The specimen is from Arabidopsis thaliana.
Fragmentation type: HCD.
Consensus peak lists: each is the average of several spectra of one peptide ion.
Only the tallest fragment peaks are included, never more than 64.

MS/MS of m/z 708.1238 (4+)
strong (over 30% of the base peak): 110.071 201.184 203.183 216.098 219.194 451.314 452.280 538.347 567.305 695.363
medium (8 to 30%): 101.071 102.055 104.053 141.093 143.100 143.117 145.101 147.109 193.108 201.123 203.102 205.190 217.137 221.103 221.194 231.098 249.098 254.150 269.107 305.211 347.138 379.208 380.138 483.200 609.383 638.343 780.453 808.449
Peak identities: y1 +K[iTRAQ8plex] (451.314); y2 +S (538.347); y3 +A (609.383); b1 +[iTRAQ8plex]-F (452.280); b2 +D (567.305); b3 +A (638.343); b4 +G (695.363); b5 +L (808.449); a5 (780.453); int(TE-CO) (203.102); int(SQ) (216.098); int(TE) (231.098); int(HM) (269.107); int(SQM) (347.138); int(IQH) (379.208); int(HMVD) (483.200); immonium Q (101.071); immonium E (102.055); immonium M (104.053); immonium H (110.071); cleaved tag (305.211)
Plausible peptides:
1. [iTRAQ8plex]-FDAGLTESQMIQHMVDLASK[iTRAQ8plex] | high
Mods: an iTRAQ 8-plex tag on the N-terminus and an iTRAQ 8-plex tag on K20 | Formula: C109[13C]14H201N31[15N]2O38S2 | Calculated mass: 2828.4662 Da | Intensity explained: 64% | Bond coverage: 8 of 19 | Species: Arabidopsis thaliana | Order not shown by the fragments: T6-L17